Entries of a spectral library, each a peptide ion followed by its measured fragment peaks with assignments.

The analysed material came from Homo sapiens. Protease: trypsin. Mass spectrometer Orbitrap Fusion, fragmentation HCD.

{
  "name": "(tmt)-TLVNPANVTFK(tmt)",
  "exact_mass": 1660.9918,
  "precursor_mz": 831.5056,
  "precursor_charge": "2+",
  "peak_mz": [1507.885,1504.877,1503.878,1488.718,1487.686,1432.832,1331.788,1286.734,1229.675,1218.708,1139.664,1130.617,1119.637,1102.616,1064.487,1038.615,1005.594,1004.589,939.549,911.556,908.541,866.414,837.505,825.505,822.994,822.500,818.876,809.492,808.993,754.465,751.388,732.414,723.461,657.414,656.413,636.360,629.419,624.392,618.352,576.834,543.371,527.301,523.345,515.376,513.303,470.758,444.302,442.247,426.291,416.307,393.234,376.276,331.218,303.222,287.192,283.140,248.181,230.170,176.160,173.463,173.453,173.149,124.087,110.071],
  "RelativeIntensity": [0.31,0.39,0.18,0.05,0.10,0.11,0.14,0.04,0.05,0.23,0.10,0.05,0.58,0.07,0.05,0.20,1.00,0.05,0.19,0.04,0.13,0.11,0.22,0.12,0.58,0.19,0.05,0.12,0.04,0.04,0.04,0.13,0.15,0.99,0.04,0.04,0.09,0.42,0.05,0.07,0.67,0.09,0.24,0.14,0.05,0.21,0.65,0.11,0.04,0.14,0.04,0.37,0.41,0.09,0.04,0.07,0.10,0.57,0.05,0.09,0.09,0.04,0.06,0.05],
  "assignment": ["","","","","","","y10+","b10+","","y9+","b9+","","y8+","y8-NH3+","","b8+","y7+","","b7+","a7+","y6+","","y5+","b6+","prec-NH3++","prec-H2O++","","","","b5+","","","y4+","b4+","","","a4+","y3+","","","b3+","","y2+","a3+","","","b2+","","b2-H2O+","a2+","","y1+","b1+","a1+","","internal NPA","","whole tag","","","","","",""]
}
Posterior probability: 99%

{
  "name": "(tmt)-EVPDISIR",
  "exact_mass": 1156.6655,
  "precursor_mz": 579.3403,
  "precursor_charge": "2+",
  "peak_mz": [1003.556,1002.556,1000.547,999.549,986.480,985.468,983.563,983.475,982.482,965.552,955.560,928.509,870.478,852.467,799.467,789.455,783.445,782.451,755.450,700.400,683.374,671.462,670.361,669.360,642.325,603.348,598.378,570.336,564.336,563.095,555.335,489.361,488.319,475.343,471.291,470.310,458.281,435.743,433.298,430.286,426.738,395.192,376.276,375.235,366.679,365.239,359.213,358.209,331.218,288.203,271.176,248.180,230.170,213.087,201.123,175.119,173.462,173.452,173.150,173.128,158.092,136.076,120.081,110.071],
  "RelativeIntensity": [0.41,0.31,0.35,0.13,0.05,0.04,0.04,0.08,0.02,0.03,0.02,0.09,0.24,0.11,0.18,0.03,0.15,0.02,0.02,0.24,0.03,0.06,1.00,0.03,0.03,0.02,0.04,0.07,0.02,0.02,0.03,0.02,0.96,0.05,0.03,0.02,0.31,0.02,0.03,0.11,0.02,0.03,0.11,0.04,0.06,0.02,0.32,0.06,0.09,0.03,0.07,0.15,0.28,0.04,0.05,0.38,0.08,0.04,0.02,0.05,0.06,0.03,0.04,0.12],
  "assignment": ["","","","","","","b7+","","","b7-H2O+","a7+","","b6+","b6-H2O+","y7+","","b5+","","a5+","y6+","y6-NH3+","","b4+","","","y5+","","prec-H2O++","","","b3+","","y4+","","y4-NH3+","y4-H2O+","b2+","","","a2+","","","","y3+","","","b1+","y3-NH3+","a1+","y2+","y2-NH3+","","whole tag","internal PD","internal IS","y1+","","","","internal IS-CO","y1-NH3+","","",""]
}
Posterior probability: 99%

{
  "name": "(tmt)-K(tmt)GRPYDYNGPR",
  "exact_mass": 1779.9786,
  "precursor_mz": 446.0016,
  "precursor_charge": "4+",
  "peak_mz": [981.445,884.390,755.417,736.455,735.884,733.872,733.451,732.459,721.327,704.301,669.889,618.366,606.301,589.274,588.351,579.838,562.303,559.328,551.625,551.291,546.382,541.959,541.625,536.624,536.291,522.324,517.946,509.789,508.327,503.946,498.271,497.942,494.950,494.614,484.939,475.607,443.237,441.998,441.747,441.499,435.497,426.210,392.570,392.266,379.768,378.268,368.575,359.902,359.029,344.896,339.220,329.193,312.167,294.218,294.197,272.172,267.523,255.145,230.170,175.119,173.460,158.093,136.076,112.087],
  "RelativeIntensity": [0.15,0.08,0.08,0.11,0.07,0.09,0.31,0.14,0.18,0.07,0.06,0.06,0.64,0.10,0.16,0.61,0.06,0.07,0.09,0.07,0.08,0.77,0.25,0.17,0.13,0.16,0.07,0.13,0.09,0.33,0.20,0.06,0.07,0.06,0.25,0.07,0.34,0.14,0.16,0.07,0.07,0.15,1.00,0.55,0.13,0.09,0.20,0.08,0.25,0.07,0.06,0.29,0.09,0.06,0.08,0.09,0.06,0.16,0.20,0.23,0.09,0.09,0.33,0.09],
  "assignment": ["y8+","y7+","b9++","","","","","","y6+","y6-NH3+","b7++","","y5+","y5-NH3+","b6++","b6-NH3++","","","","","","","","","","b5-NH3++","","","","b9+++","","","","","b8+++","","y4+","prec-NH3++++ isotope","prec-NH3++++","prec-H2O++++","","y4-NH3+","b6+++","b3-NH3++","","","","","","","","y3+","y3-NH3+","b1++","","y2+","b3+++","y2-NH3+","whole tag","y1+","","y1-NH3+","imm Y","imm R-NH3"]
}
Posterior probability: 99%

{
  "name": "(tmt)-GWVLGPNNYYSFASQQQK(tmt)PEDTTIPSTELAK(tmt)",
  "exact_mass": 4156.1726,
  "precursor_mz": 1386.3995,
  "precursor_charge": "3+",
  "peak_mz": [1793.931,1785.888,1737.386,1708.865,1698.843,1630.872,1628.813,1603.338,1592.815,1592.313,1546.792,1535.777,1514.254,1485.749,1480.742,1464.271,1435.224,1434.734,1405.782,1393.709,1383.243,1380.734,1380.400,1377.715,1376.048,1375.385,1372.060,1339.728,1289.752,1264.663,1264.162,1255.650,1250.673,1250.161,1230.661,1188.704,1187.163,1123.129,1087.657,1067.585,994.568,974.573,973.569,953.539,877.521,790.488,742.446,689.441,685.424,657.430,572.340,560.399,544.346,473.271,447.312,445.275,376.275,287.191,230.170,173.460,173.451,154.155,154.118,154.081],
  "RelativeIntensity": [0.07,0.05,0.15,0.11,0.04,0.29,0.05,0.04,0.17,0.06,0.04,0.06,0.06,0.05,0.04,0.06,0.20,0.07,0.04,0.07,0.07,0.19,0.05,0.04,0.05,0.05,0.05,0.04,0.20,0.38,0.20,0.06,0.15,0.07,0.14,0.05,0.04,0.07,0.08,0.10,0.08,1.00,0.04,0.06,0.05,0.05,0.26,0.06,0.46,0.05,0.44,0.11,0.11,0.28,0.15,0.09,0.24,0.10,0.41,0.41,0.04,0.05,0.05,0.07],
  "assignment": ["","b14+","","","b13+","y13+","","","b24++ isotope","b24++","","b23++","","","b11+","y22++","b21++ isotope","b21++","","b10+","","prec-NH3+++","prec-H2O+++","","","","","","y10+","b18++ isotope","b18++","b18-NH3++","","","","y9+","","","y8+","b8+","y14++","y7+","","b7+","y6+","y5+","b5+","y4+","b4+","a4+","b3+","y3+","a3+","b2+","y2+","a2+","y1+","b1+","whole tag","","","","",""]
}
Posterior probability: 99%